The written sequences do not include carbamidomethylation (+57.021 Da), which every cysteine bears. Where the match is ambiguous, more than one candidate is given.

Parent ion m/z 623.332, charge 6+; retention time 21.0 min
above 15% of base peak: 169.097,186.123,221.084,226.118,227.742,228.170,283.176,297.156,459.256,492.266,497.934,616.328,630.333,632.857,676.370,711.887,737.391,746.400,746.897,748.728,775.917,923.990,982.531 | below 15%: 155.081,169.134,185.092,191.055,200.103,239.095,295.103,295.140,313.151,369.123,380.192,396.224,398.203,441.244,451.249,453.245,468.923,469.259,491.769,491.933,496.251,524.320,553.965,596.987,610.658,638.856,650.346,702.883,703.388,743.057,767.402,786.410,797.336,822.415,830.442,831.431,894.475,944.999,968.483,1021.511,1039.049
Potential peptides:
1) VKPQAPGTGKPSQQSPAQTPAQQASPGKPVAQQPGSAK [0.90]
Theoretical neutral mass: 3733.9500 Da; Intensity explained: 74%; Bond coverage: 15 of 37; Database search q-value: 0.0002; Measured neutral mass: 3733.948 Da
Interpreted peaks: 297.156 is internal PQA, 632.857 is y13 2+, 676.370 is y14 2+, 459.256 is y5, 982.531 is y10, 748.728 is y23 3+, 186.123 is internal GK, 283.176 is internal GKP, 226.118 is internal PQ, 711.887 is y15 2+, 497.934 is b15 3+, 746.897 is b15 2+ isotope, 746.400 is b15 2+, 630.333 is b19 3+, 616.328 is y19 3+, 169.097 is internal AP, 775.917 is y16 2+, 923.990 is y19 2+, 228.170 is b2, 737.391 is b15-H2O 2+, 830.442 is b17 2+, 638.856 is b13 2+, 703.388 is b14 2+ isotope, 441.244 is y5-H2O, 702.883 is b14 2+, 831.431 is y17-NH3 2+, 553.965 is b17 3+, 944.999 is b19 2+, 398.203 is internal PAQT, 451.249 is y14 3+, 155.081 is internal PG, 767.402 is y16-NH3 2+, 524.320 is b5, 185.092 is internal PS, 786.410 is y8, 469.259 is b14 3+ isotope, 894.475 is b18 2+, 313.151 is internal PSQ, 200.103 is internal QA, 491.769 is y10 2+, 496.251 is internal PAQQA, 295.140 is internal PSQ-H2O, 396.224 is internal PVAQ, 468.923 is b14 3+

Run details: enzyme=trypsin. For these spectra the fragmentation method was HCD.